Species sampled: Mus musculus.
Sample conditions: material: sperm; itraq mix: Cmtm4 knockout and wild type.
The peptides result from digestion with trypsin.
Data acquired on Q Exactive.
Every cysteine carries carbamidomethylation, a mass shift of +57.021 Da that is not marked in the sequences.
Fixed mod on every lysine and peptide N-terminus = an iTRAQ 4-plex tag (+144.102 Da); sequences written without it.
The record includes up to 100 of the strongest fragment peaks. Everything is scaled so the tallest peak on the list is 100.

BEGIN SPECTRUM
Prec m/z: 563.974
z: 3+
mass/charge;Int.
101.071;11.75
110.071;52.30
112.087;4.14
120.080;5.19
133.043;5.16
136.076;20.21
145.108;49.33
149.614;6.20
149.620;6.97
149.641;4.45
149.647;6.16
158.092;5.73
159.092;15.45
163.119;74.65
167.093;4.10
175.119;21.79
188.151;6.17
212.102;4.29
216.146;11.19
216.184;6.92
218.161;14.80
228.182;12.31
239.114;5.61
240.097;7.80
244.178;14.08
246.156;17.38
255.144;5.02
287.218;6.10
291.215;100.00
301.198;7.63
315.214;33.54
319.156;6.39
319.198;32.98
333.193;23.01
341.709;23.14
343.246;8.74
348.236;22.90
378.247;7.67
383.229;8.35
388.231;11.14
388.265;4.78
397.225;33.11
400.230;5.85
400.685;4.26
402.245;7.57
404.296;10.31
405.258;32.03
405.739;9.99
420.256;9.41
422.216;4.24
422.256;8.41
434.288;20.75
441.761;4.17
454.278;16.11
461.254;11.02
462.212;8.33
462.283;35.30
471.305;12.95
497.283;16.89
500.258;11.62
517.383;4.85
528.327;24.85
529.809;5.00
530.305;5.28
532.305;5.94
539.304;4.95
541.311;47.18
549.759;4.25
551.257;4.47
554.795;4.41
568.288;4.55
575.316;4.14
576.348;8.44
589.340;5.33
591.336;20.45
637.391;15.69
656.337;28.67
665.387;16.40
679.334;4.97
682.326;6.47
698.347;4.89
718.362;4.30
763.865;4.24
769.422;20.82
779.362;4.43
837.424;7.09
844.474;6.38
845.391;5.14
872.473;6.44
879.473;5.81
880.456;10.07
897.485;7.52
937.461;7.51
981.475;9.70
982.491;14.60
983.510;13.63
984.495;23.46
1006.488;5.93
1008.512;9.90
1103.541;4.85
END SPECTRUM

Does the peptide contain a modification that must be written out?
None to report.

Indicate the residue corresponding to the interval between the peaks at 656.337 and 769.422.
The separation is 113.085, consistent with leucine or isoleucine (L/I) at residue mass 113.084.

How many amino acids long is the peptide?
It contains 12 residues.

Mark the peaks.
291.215 -> y1, 454.278 -> y2, 541.311 -> y3, 656.337 -> y4, 769.422 -> y5, 897.485 -> y6, 244.178 -> b1, 343.246 -> b2, 471.305 -> b3, 528.327 -> b4, 665.387 -> b5, 333.193 -> b5++, 397.225 -> b6++, 461.254 -> b7++, 575.316 -> b9++, 879.473 -> y6-H2O, 880.456 -> y6-NH3, 1008.512 -> y7-NH3, 216.184 -> a1, 637.391 -> a5, 422.216 -> VQGH internal, 101.071 -> imm. Q, 110.071 -> imm. H, 136.076 -> imm. Y, 145.108 -> tag ion

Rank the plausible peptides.
VVQGHQQLDSYK 0.99

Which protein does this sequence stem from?
Ubiquitin-like modifier-activating enzyme 1 (Uba1, Q02053), residues 912 to 923.

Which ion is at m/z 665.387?
The m/z 665.387 peak is b5, meaning the first 5 residues (VVQGH), charge 1+.